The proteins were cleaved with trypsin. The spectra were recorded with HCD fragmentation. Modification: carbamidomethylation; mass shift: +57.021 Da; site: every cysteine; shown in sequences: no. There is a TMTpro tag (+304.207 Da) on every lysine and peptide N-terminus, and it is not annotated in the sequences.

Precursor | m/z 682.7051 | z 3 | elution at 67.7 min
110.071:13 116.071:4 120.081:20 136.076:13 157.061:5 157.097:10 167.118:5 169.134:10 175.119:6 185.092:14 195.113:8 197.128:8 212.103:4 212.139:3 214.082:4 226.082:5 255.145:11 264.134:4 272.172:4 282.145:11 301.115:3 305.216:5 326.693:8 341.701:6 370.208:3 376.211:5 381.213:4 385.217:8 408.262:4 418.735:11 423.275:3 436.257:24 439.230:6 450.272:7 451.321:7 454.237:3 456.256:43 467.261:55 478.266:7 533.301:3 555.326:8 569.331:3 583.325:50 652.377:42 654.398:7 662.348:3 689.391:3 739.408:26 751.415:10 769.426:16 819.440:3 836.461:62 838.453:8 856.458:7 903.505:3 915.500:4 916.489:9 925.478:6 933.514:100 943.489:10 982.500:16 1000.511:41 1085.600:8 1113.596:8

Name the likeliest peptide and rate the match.
MFVSSSGLPPSPVPSPR (high)

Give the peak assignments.
y_9 at 933.51, y_8 at 836.46, y_9^2+ at 467.26, b_2 at 583.33, y_4 at 456.26, y_6 at 652.38, b_7 at 1000.51, y_7 at 739.41, b_1 at 436.26, imm. F at 120.08, b_4 at 769.43, b_7-18 at 982.50, int PS at 185.09, y_8^2+ at 418.74, int PPS at 282.15, y_2-17 at 255.15, b_4-18 at 751.42, b_6 at 943.49, int PV-28 at 169.13, int PS-28 at 157.10, y_9-17 at 916.49, b_8 at 1113.60, int PP at 195.11, y_6^2+ at 326.69, b_5-18 at 838.45, y_11-18 at 1085.60, y_5 at 555.33, int PV at 197.13, b_5 at 856.46, a_3 at 654.40, int PPSPV at 478.27, b_6-18 at 925.48, y_4-17 at 439.23, y_1 at 175.12, whole tag at 305.22, int PP-28 at 167.12, y_2 at 272.17, y_9-18 at 915.50, int PPS-18 at 264.13, a_1 at 408.26, int PSPV at 381.21, y_7^2+ at 370.21, y_8-17 at 819.44